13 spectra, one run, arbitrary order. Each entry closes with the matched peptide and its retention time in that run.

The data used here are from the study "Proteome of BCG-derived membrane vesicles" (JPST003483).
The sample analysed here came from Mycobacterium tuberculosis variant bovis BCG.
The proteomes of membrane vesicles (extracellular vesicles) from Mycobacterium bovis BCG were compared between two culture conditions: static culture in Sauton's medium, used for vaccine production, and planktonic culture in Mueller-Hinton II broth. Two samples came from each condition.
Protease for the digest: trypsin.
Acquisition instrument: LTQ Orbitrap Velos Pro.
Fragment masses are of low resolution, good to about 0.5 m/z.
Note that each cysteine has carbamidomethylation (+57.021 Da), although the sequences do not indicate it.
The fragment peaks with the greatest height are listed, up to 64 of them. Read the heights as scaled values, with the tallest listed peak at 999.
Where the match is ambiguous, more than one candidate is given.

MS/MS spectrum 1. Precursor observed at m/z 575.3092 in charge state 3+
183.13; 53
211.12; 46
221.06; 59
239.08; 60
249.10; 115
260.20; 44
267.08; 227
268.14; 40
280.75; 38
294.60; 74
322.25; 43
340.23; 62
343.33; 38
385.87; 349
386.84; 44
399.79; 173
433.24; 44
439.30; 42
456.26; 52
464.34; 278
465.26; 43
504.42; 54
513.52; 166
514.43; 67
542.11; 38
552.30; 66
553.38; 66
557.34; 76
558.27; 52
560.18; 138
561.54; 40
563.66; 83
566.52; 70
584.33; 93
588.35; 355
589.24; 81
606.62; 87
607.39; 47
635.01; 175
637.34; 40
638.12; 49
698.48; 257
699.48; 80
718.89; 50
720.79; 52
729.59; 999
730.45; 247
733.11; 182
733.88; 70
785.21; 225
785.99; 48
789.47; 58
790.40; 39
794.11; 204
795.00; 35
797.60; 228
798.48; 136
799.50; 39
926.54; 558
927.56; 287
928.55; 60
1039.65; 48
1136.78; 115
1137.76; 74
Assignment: HEPSHPIEVNAGPVLK (prob. 99%)
Interpreted peaks: 260.20 y(2)+, 513.52 y(5)+, 584.33 y(6)+, 698.48 y(7)+, 797.60 y(8)+, 926.54 y(9)+, 1039.65 y(10)+, 1136.78 y(11)+, 729.59 y(14)++, 794.11 y(15)++, 267.08 b(2)+, 588.35 b(5)+, 606.62 b(11)++, 635.01 b(12)++, 733.11 b(14)++, 789.47 b(15)++, 566.52 y(6)-H2O+, 785.21 y(15)-H2O++, 249.10 b(2)-H2O+, 433.24 b(4)-H2O+, 514.43 y(5)+ M+1, 589.24 b(5)+ M+1, 699.48 y(7)+ M+1, 1137.76 y(11)+ M+1
Recorded at 24.8 min

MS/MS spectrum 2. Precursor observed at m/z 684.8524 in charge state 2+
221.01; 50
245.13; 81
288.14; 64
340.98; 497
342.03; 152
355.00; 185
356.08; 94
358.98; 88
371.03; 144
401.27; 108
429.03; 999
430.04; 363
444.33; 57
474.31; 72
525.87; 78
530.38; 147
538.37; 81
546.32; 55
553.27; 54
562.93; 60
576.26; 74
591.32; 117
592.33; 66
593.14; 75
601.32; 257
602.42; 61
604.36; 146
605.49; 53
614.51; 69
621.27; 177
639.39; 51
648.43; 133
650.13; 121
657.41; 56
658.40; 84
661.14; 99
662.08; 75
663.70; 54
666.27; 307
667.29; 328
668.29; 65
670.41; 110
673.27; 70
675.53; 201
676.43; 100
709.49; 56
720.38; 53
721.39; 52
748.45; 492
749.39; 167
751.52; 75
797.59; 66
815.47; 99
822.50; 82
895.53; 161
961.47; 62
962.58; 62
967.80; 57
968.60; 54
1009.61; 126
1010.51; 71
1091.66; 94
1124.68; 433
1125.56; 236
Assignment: MIDNFFAEILR (prob. 99%)
Interpreted peaks: 288.14 y(2)+, 401.27 y(3)+, 530.38 y(4)+, 601.32 y(5)+, 748.45 y(6)+, 895.53 y(7)+, 1009.61 y(8)+, 1124.68 y(9)+, 562.93 y(9)++, 245.13 b(2)+, 474.31 b(4)+, 621.27 b(5)+, 604.36 b(5)-NH3+, 602.42 y(5)+ M+1, 605.49 b(5)-NH3+ M+1, 749.39 y(6)+ M+1, 1010.51 y(8)+ M+1, 1125.56 y(9)+ M+1
Recorded at 43.1 min

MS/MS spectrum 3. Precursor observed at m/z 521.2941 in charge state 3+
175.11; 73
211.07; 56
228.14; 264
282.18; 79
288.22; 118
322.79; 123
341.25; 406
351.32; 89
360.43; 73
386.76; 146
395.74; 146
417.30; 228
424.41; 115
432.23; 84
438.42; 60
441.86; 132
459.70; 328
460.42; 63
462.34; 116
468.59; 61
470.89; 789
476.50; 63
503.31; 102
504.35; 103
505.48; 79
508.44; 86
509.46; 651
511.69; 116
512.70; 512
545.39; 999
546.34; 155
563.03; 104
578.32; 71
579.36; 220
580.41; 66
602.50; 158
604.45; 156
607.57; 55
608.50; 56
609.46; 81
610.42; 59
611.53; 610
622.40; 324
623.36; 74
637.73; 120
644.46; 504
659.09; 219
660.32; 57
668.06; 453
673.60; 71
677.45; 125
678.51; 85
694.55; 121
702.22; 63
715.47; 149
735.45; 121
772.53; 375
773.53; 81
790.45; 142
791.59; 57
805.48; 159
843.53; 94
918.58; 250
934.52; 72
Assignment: VQLPPSPAGAVQELR (prob. 99%)
Interpreted peaks: 175.11 y(1)+, 288.22 y(2)+, 417.30 y(3)+, 545.39 y(4)+, 644.46 y(5)+, 322.79 y(5)++, 715.47 y(6)+, 772.53 y(7)+, 843.53 y(8)+, 470.89 y(9)++, 563.03 y(11)++, 611.53 y(12)++, 668.06 y(13)++, 228.14 b(2)+, 341.25 b(3)+, 438.42 b(4)+, 622.40 b(6)+, 360.43 b(7)++, 790.45 b(8)+, 395.74 b(8)++, 424.41 b(9)++, 918.58 b(10)+, 459.70 b(10)++, 509.46 b(11)++, 694.55 b(14)++, 602.50 y(12)-H2O++, 659.09 y(13)-H2O++, 211.07 b(2)-NH3+, 604.45 b(6)-H2O+, 351.32 b(7)-H2O++, 386.76 y(7)++ or b(8)-H2O++, 546.34 y(4)+ M+1, 623.36 b(6)+ M+1, 773.53 y(7)+ M+1, 791.59 b(8)+ M+1
Recorded at 31.4 min

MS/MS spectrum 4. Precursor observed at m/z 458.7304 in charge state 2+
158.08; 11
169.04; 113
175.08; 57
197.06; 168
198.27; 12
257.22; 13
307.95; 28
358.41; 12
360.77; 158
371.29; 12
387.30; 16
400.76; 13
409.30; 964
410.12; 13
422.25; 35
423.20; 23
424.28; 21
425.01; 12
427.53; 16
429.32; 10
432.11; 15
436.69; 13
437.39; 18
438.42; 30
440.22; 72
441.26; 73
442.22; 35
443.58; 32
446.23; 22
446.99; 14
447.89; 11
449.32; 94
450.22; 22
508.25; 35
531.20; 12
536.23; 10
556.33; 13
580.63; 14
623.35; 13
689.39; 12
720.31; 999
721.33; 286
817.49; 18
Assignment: VPPDFGER (prob. 99%)
Interpreted peaks: 175.08 y(1)+, 508.25 y(4)+, 720.31 y(6)+, 360.77 y(6)++, 197.06 b(2)+, 169.04 a(2)+, 409.30 y(7)++ or b(4)+, 721.33 y(6)+ M+1
Recorded at 24.5 min

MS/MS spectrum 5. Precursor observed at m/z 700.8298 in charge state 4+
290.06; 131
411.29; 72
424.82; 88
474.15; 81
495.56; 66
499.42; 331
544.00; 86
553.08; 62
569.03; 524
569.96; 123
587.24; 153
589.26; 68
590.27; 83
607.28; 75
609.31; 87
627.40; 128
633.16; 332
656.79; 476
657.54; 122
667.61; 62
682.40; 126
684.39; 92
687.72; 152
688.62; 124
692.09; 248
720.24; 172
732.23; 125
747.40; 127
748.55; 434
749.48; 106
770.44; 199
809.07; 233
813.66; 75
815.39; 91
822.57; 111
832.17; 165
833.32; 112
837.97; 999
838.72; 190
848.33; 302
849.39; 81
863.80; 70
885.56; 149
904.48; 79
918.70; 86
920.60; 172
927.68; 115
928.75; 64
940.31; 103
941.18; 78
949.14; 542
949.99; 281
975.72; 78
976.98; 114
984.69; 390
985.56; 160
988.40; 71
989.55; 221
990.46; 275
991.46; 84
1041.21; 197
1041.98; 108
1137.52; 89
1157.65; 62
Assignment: CESDDILAGNDDPKLPLVTCSTDHK (prob. 99%)
Interpreted peaks: 587.24 y(5)+, 747.40 y(6)+, 848.33 y(7)+, 424.82 y(7)++, 1157.65 y(10)+, 748.55 y(13)++, 499.42 y(13)+++, 863.80 y(15)++, 920.60 y(16)++, 949.14 y(17)++, 633.16 y(17)+++, 984.69 y(18)++, 656.79 y(18)+++, 1041.21 y(19)++, 732.23 y(20)+++, 837.97 y(23)+++, 290.06 b(2)+, 607.28 b(5)+, 720.24 b(6)+, 904.48 b(8)+, 822.57 b(15)++, 927.68 b(17)++, 976.98 b(18)++, 885.56 b(24)+++, 589.26 b(5)-H2O+, 815.39 b(7)-H2O+, 474.15 b(4)-H2O+ or y(8)++, 849.39 y(7)+ M+1
Recorded at 31.2 min

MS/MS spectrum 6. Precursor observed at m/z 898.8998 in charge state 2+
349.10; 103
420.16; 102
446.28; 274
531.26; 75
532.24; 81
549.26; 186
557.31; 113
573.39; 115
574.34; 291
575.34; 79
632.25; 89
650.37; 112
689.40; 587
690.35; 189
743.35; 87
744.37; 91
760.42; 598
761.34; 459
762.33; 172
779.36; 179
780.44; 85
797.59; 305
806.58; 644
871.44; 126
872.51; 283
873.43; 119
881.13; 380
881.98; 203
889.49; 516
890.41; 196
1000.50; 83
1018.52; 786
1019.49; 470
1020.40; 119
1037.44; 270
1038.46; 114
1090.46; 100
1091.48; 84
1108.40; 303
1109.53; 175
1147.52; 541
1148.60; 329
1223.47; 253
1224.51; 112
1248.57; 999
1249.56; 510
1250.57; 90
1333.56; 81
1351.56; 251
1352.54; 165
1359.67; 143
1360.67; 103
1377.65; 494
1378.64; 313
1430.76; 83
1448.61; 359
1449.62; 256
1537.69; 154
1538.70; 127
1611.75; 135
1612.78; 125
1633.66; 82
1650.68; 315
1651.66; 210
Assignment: GQYAETEEEADQWLK (prob. 99%)
Interpreted peaks: 446.28 y(3)+, 574.34 y(4)+, 689.40 y(5)+, 760.42 y(6)+, 889.49 y(7)+, 1018.52 y(8)+, 1147.52 y(9)+, 1248.57 y(10)+, 1377.65 y(11)+, 1448.61 y(12)+, 1611.75 y(13)+, 806.58 y(13)++, 349.10 b(3)+, 420.16 b(4)+, 549.26 b(5)+, 650.37 b(6)+, 779.36 b(7)+, 1037.44 b(9)+, 1108.40 b(10)+, 1223.47 b(11)+, 1351.56 b(12)+, 1537.69 b(13)+, 1650.68 b(14)+, 557.31 y(4)-NH3+, 743.35 y(6)-NH3+, 871.44 y(7)-H2O+, 872.51 y(7)-NH3+, 1000.50 y(8)-H2O+, 1359.67 y(11)-H2O+, 531.26 b(5)-H2O+, 532.24 b(5)-NH3+, 632.25 b(6)-H2O+, 1090.46 b(10)-H2O+, 1333.56 b(12)-H2O+, 1633.66 b(14)-NH3+, 575.34 y(4)+ M+1, 690.35 y(5)+ M+1, 780.44 b(7)+ M+1, 873.43 y(7)-NH3+ M+1, 890.41 y(7)+ M+1, 1019.49 y(8)+ M+1, 1038.46 b(9)+ M+1, 1091.48 b(10)-H2O+ M+1, 1109.53 b(10)+ M+1, 1148.60 y(9)+ M+1, 1224.51 b(11)+ M+1, 1249.56 y(10)+ M+1, 1352.54 b(12)+ M+1, 1360.67 y(11)-H2O+ M+1, 1378.64 y(11)+ M+1, 1449.62 y(12)+ M+1, 1538.70 b(13)+ M+1, 1612.78 y(13)+ M+1, 1651.66 b(14)+ M+1
Recorded at 32.3 min

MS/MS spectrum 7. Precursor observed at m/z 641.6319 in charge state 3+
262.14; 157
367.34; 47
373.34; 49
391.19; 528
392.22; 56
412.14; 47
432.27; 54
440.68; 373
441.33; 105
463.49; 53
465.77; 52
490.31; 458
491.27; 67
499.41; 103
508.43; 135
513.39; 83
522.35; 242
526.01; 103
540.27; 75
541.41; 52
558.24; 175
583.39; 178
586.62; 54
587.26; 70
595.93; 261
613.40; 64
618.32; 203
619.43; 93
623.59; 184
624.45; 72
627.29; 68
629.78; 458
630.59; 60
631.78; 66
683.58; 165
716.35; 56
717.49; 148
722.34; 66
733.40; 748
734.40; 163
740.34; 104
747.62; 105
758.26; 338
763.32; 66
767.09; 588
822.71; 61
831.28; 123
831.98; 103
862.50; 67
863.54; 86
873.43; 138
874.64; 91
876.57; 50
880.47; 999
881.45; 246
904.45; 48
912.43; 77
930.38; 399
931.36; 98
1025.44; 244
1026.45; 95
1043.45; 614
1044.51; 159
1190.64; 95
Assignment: EDGQQSIDGIFDQVESR (prob. 99%)
Interpreted peaks: 262.14 y(2)+, 391.19 y(3)+, 490.31 y(4)+, 618.32 y(5)+, 733.40 y(6)+, 367.34 y(6)++, 880.47 y(7)+, 440.68 y(7)++, 526.01 y(9)++, 583.39 y(10)++, 683.58 y(12)++, 747.62 y(13)++, 558.24 b(5)+, 758.26 b(7)+, 873.43 b(8)+, 930.38 b(9)+, 465.77 b(9)++, 1043.45 b(10)+, 522.35 b(10)++, 1190.64 b(11)+, 595.93 b(11)++, 717.49 b(13)++, 767.09 b(14)++, 716.35 y(6)-NH3+, 862.50 y(7)-H2O+, 412.14 b(4)-H2O+, 540.27 b(5)-H2O+, 627.29 b(6)-H2O+, 740.34 b(7)-H2O+, 912.43 b(9)-H2O+, 1025.44 b(10)-H2O+, 513.39 b(10)-H2O++, 392.22 y(3)+ M+1, 491.27 y(4)+ M+1, 619.43 y(5)+ M+1, 734.40 y(6)+ M+1, 881.45 y(7)+ M+1, 931.36 b(9)+ M+1, 1026.45 b(10)-H2O+ M+1, 1044.51 b(10)+ M+1
Recorded at 35.0 min

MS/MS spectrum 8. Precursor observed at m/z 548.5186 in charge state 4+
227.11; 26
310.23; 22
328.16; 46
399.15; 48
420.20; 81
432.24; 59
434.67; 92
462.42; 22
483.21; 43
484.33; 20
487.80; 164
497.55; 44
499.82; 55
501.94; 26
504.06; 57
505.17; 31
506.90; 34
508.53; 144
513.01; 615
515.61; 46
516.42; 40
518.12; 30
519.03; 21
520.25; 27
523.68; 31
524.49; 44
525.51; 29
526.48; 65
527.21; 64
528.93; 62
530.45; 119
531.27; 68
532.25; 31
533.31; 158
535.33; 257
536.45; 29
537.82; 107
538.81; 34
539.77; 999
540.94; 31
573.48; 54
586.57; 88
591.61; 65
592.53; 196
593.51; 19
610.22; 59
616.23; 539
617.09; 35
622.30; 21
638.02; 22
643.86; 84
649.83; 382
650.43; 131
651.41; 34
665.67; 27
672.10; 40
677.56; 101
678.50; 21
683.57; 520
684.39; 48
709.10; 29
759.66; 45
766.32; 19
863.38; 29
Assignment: [Acetyl]-TTTAEKTDRPGKPGSSDTSGR (prob. 99%)
Interpreted peaks: 420.20 y(4)+, 535.33 y(5)+, 622.30 y(6)+, 766.32 y(8)+, 863.38 y(9)+, 573.48 y(12)++, 434.67 y(13)+++, 616.23 y(18)+++, 649.83 y(19)+++, 683.57 y(20)+++, 643.86 y(19)-H2O+++, 677.56 y(20)-H2O+++, 227.11 b(2)-H2O+, 328.16 b(3)-H2O+, 399.15 b(4)-H2O+, 592.53 y(17)+++ or b(11)-NH3++, 536.45 y(5)+ M+1
Recorded at 17.1 min

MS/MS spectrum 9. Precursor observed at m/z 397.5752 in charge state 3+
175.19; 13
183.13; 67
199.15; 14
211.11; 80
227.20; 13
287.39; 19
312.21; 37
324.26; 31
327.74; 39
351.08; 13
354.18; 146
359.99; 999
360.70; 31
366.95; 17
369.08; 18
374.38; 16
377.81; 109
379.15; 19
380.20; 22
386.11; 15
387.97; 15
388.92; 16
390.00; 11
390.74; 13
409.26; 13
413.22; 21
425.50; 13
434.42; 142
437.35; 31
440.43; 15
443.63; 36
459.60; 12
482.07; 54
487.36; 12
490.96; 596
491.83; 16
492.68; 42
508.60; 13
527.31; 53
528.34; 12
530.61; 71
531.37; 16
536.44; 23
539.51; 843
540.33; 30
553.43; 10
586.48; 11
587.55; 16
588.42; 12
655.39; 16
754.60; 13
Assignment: LPLIVQNTHR (prob. 90%)
Interpreted peaks: 312.21 y(2)+, 413.22 y(3)+, 527.31 y(4)+, 377.81 y(6)++, 434.42 y(7)++, 490.96 y(8)++, 539.51 y(9)++, 359.99 y(9)+++, 211.11 b(2)+, 324.26 b(3)+, 437.35 b(4)+, 536.44 b(5)+, 354.18 y(9)-H2O+++, 183.13 a(2)+, 528.34 y(4)+ M+1
Recorded at 26.5 min

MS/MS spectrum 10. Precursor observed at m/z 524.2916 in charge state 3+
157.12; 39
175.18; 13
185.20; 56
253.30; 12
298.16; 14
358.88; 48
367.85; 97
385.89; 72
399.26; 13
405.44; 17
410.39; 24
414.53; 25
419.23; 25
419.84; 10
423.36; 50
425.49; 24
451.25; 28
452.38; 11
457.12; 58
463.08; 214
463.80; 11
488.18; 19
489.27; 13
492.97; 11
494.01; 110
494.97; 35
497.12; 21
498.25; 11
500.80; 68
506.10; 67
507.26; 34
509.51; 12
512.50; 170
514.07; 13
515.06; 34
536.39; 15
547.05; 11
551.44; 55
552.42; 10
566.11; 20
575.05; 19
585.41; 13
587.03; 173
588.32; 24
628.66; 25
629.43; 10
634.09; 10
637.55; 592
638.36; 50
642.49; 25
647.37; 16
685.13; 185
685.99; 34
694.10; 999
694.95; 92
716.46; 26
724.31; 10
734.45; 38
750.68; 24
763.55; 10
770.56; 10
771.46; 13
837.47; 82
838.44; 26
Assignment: ALLTADRNQHYLR (prob. 90%)
Interpreted peaks: 451.25 y(3)+, 588.32 y(4)+, 716.46 y(5)+, 358.88 y(5)++, 494.01 y(7)++, 551.44 y(8)++, 367.85 y(8)+++, 587.03 y(9)++, 637.55 y(10)++, 694.10 y(11)++, 463.08 y(11)+++, 750.68 y(12)++, 185.20 b(2)+, 642.49 b(11)++, 685.13 y(11)-H2O++, 837.47 b(8)-H2O+, 452.38 y(3)+ M+1
Recorded at 24.5 min

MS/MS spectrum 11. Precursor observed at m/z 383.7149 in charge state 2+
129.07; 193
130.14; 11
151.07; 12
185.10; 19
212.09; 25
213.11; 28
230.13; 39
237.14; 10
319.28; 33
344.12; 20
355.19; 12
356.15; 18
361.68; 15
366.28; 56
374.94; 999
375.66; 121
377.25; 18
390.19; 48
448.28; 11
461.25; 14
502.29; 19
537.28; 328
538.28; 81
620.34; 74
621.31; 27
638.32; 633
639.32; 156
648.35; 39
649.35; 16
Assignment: KTFASGR (prob. 99%)
Interpreted peaks: 319.28 y(3)+, 390.19 y(4)+, 537.28 y(5)+, 638.32 y(6)+, 230.13 b(2)+, 448.28 b(4)+, 620.34 y(6)-H2O+, 212.09 b(2)-H2O+, 213.11 b(2)-NH3+, 374.94 parent-H2O++, 375.66 parent-NH3++, 538.28 y(5)+ M+1, 639.32 y(6)+ M+1
Recorded at 15.7 min

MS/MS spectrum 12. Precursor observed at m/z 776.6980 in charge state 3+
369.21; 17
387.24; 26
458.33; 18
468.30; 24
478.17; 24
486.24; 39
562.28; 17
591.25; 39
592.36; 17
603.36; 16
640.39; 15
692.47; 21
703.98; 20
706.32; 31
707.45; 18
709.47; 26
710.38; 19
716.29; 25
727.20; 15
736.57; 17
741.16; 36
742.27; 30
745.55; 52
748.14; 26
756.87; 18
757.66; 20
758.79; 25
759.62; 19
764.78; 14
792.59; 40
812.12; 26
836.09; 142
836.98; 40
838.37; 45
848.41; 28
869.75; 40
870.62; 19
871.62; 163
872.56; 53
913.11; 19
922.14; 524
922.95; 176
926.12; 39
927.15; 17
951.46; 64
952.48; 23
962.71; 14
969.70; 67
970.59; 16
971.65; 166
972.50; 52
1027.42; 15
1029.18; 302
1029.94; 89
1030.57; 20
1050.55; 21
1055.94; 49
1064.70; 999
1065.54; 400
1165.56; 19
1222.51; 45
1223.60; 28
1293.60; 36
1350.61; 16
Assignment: SLADVTASAEYDKEAADLSDEK (prob. 99%)
Interpreted peaks: 478.17 y(4)+, 591.25 y(5)+, 706.32 y(6)+, 848.41 y(8)+, 692.47 y(12)++, 792.59 y(14)++, 836.09 y(15)++, 871.62 y(16)++, 922.14 y(17)++, 971.65 y(18)++, 1029.18 y(19)++, 1064.70 y(20)++, 387.24 b(4)+, 486.24 b(5)+, 745.55 b(8)+, 812.12 b(16)++, 926.12 b(18)++, 969.70 b(19)++, 468.30 b(5)-H2O+, 592.36 y(5)+ M+1, 707.45 y(6)+ M+1
Recorded at 29.8 min

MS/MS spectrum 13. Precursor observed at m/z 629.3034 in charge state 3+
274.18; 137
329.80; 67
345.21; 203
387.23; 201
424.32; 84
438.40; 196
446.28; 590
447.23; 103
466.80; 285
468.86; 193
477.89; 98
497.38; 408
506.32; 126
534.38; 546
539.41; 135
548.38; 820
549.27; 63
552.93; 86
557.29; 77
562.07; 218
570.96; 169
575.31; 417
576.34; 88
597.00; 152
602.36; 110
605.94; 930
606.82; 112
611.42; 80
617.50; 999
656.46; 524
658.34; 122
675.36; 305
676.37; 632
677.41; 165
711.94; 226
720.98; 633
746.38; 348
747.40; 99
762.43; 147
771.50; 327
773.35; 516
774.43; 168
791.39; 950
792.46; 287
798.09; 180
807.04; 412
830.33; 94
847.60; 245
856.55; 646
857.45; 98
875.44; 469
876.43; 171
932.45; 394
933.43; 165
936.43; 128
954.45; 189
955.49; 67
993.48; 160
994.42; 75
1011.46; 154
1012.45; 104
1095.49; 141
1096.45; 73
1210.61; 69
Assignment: FREEIAEGYDTETAVR (prob. 99%)
Interpreted peaks: 274.18 y(2)+, 345.21 y(3)+, 446.28 y(4)+, 575.31 y(5)+, 676.37 y(6)+, 791.39 y(7)+, 954.45 y(8)+, 477.89 y(8)++, 1011.46 y(9)+, 506.32 y(9)++, 570.96 y(10)++, 675.36 b(5)+, 746.38 b(6)+, 875.44 b(7)+, 438.40 b(7)++, 932.45 b(8)+, 466.80 b(8)++, 1095.49 b(9)+, 548.38 b(9)++, 1210.61 b(10)+, 605.94 b(10)++, 656.46 b(11)++, 720.98 b(12)++, 771.50 b(13)++, 807.04 b(14)++, 856.55 b(15)++, 557.29 y(5)-H2O+, 936.43 y(8)-H2O+, 468.86 y(8)-H2O++, 993.48 y(9)-H2O+, 539.41 b(9)-H2O++, 711.94 b(12)-H2O++, 762.43 b(13)-H2O++, 798.09 b(14)-H2O++, 847.60 b(15)-H2O++, 658.34 b(5)-NH3+ or y(6)-H2O+, 447.23 y(4)+ M+1, 576.34 y(5)+ M+1, 677.41 y(6)+ M+1, 747.40 b(6)+ M+1, 792.46 y(7)+ M+1, 876.43 b(7)+ M+1, 933.43 b(8)+ M+1, 955.49 y(8)+ M+1, 1012.45 y(9)+ M+1, 1096.45 b(9)+ M+1
Recorded at 26.6 min